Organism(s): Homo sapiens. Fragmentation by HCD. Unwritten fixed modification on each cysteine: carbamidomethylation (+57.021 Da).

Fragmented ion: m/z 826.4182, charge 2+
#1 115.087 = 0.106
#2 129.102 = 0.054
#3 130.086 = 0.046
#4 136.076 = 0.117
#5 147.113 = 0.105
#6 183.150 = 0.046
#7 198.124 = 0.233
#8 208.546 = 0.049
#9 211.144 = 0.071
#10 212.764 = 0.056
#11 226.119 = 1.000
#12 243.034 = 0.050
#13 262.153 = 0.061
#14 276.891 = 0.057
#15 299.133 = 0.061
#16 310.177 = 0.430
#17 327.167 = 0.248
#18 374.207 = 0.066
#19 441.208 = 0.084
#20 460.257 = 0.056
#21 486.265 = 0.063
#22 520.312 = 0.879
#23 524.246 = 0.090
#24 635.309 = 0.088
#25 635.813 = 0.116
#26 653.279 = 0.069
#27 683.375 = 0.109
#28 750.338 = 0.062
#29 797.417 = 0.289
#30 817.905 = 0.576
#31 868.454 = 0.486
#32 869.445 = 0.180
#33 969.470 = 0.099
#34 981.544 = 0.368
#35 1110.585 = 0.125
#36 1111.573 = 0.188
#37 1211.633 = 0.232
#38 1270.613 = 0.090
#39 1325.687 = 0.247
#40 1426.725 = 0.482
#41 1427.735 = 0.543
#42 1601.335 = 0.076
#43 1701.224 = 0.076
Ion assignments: 129.102 = y1-H2O+; 130.086 = y1-NH3+; 136.076 = imm(Y); 147.113 = y1+; 183.150 = int(PI-CO); 198.124 = a2+; 211.144 = int(PI); 226.119 = b2+; 310.177 = y2+; 327.167 = b3+; 374.207 = int(YPI); 441.208 = b4+; 520.312 = y4+; 524.246 = b5-H2O+; 683.375 = y5+; 797.417 = y6+; 817.905 = p-NH3++; 868.454 = y7+; 969.470 = b9+; 981.544 = y8+; 1110.585 = y9+; 1211.633 = y10+; 1325.687 = y11+; 1426.725 = y12+; 1427.735 = y12+ isotope
Leading candidate: PQTNTEIANYPIYK
Match confidence: very strong, 99%
Precursor error: -2.1 ppm | Backbone bonds with an ion: 11 of 13 | Organism: Homo sapiens | Neutral mass: 1650.822 Da | Order not fixed by the main ion series: P1-Q2, P11-I12